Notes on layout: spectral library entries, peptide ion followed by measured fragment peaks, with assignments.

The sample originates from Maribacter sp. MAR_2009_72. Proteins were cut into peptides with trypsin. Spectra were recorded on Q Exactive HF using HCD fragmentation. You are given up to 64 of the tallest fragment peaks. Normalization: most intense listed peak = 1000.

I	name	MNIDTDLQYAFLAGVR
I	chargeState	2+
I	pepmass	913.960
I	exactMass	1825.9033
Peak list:
129.103 : 400;
130.087 : 143;
136.076 : 729 "immonium Y";
147.113 : 243;
159.091 : 417;
171.113 : 129;
173.129 : 203;
175.119 : 379 "y1";
183.113 : 146;
183.150 : 207;
185.165 : 155;
197.129 : 119;
199.181 : 109;
200.139 : 390 "internal NI-CO";
201.070 : 129;
201.123 : 312 "internal ID-CO";
211.145 : 151;
213.160 : 189;
215.140 : 130;
226.120 : 104;
228.134 : 425 "internal NI";
229.065 : 125 "b2-NH3";
229.118 : 232 "internal ID";
233.166 : 127 "internal FL-CO";
242.150 : 105 "internal LQ";
243.135 : 103;
244.093 : 119;
246.091 : 1000 "b2";
261.159 : 175 "internal FL";
283.144 : 254;
331.210 : 197 "y3";
343.161 : 138 "internal NID";
359.172 : 166 "b3";
402.247 : 206 "y4";
445.193 : 107 "internal IDTD";
474.202 : 126 "b4";
515.333 : 260 "y5";
524.307 : 125;
610.316 : 105;
662.403 : 221 "y6";
733.439 : 416 "y7";
757.397 : 265;
786.390 : 209;
828.428 : 242;
836.465 : 180;
895.507 : 104;
896.503 : 844 "y8";
939.472 : 117;
956.500 : 284;
1007.531 : 106 "y9-NH3";
1010.507 : 157;
1011.501 : 157;
1024.559 : 614 "y9";
1055.561 : 182;
1137.646 : 448 "y10";
1155.578 : 113;
1158.563 : 178;
1175.603 : 148;
1180.609 : 129;
1197.587 : 123;
1252.675 : 478 "y11";
1353.717 : 437 "y12";
1468.747 : 617 "y13";
1581.826 : 148 "y14"
Assignment confidence: confident, 99%